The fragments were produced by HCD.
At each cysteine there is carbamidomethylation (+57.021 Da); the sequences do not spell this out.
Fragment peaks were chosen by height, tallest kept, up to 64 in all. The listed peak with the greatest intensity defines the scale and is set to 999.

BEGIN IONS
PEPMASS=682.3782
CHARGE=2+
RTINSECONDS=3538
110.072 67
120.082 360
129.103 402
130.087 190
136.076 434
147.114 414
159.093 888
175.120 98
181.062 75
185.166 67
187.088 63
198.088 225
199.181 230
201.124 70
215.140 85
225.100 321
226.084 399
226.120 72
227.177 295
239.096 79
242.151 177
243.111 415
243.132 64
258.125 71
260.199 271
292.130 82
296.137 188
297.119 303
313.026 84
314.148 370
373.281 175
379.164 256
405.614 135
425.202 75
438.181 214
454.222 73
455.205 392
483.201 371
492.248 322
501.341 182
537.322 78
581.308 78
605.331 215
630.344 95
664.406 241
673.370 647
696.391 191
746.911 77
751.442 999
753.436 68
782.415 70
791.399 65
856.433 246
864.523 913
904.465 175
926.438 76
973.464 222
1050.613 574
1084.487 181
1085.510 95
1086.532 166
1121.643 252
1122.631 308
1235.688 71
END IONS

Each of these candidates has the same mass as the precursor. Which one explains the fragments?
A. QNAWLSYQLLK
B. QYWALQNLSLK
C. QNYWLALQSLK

QNAWLSYQLLK, choice A. How many b and y ions match? 12 for A, 4 for B and 5 for C.

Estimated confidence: 99%
Labelled peaks: 129.103 -> y(1)-H2O, 130.087 -> y(1)-NH3, 136.076 -> imm. Y, 147.114 -> y(1), 159.093 -> imm. W, 199.181 -> internal-LL-CO, 201.124 -> internal-LS, 225.100 -> b(2)-H2O, 226.084 -> b(2)-NH3, 227.177 -> internal-LL, 242.151 -> internal-QL, 243.111 -> b(2), 258.125 -> internal-AW, 260.199 -> y(2), 292.130 -> internal-YQ, 296.137 -> b(3)-H2O, 297.119 -> b(3)-NH3, 314.148 -> b(3), 373.281 -> y(3), 379.164 -> internal-SYQ, 483.201 -> b(4)-NH3, 492.248 -> internal-LSYQ, 501.341 -> y(4), 664.406 -> y(5), 673.370 -> prec-H2O^2, 751.442 -> y(6), 864.523 -> y(7), 973.464 -> b(8)-H2O, 1050.613 -> y(8), 1086.532 -> b(9)-H2O, 1121.643 -> y(9), 1235.688 -> y(10)